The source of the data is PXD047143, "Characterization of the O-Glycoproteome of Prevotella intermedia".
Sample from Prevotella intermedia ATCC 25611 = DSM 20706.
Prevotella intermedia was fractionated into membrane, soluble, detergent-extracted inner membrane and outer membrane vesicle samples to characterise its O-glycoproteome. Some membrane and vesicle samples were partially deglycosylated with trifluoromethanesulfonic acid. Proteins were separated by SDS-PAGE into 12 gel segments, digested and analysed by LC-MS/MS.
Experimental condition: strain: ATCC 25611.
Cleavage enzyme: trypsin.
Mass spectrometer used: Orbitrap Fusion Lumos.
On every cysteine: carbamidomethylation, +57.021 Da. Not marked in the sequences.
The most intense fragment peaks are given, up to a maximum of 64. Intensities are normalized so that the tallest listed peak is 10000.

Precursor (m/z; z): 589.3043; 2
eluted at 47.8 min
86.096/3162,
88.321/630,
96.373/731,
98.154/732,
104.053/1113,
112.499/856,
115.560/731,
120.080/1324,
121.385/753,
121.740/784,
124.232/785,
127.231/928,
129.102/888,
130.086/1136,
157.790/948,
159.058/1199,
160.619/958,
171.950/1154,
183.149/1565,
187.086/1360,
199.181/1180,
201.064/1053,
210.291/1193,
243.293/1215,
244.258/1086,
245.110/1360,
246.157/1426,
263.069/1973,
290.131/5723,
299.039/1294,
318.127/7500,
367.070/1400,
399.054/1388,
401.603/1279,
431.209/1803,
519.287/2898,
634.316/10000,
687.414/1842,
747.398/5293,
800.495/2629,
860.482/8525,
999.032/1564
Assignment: MWLIN[+0.9840]SSIGR
Posterior probability: 80%
Ion assignments: {"86.096": "immonium L/I", "104.053": "immonium M", "290.131": "a2", "318.127": "b2", "431.209": "b3", "519.287": "y5", "634.316": "y6", "747.398": "y7", "860.482": "y8"}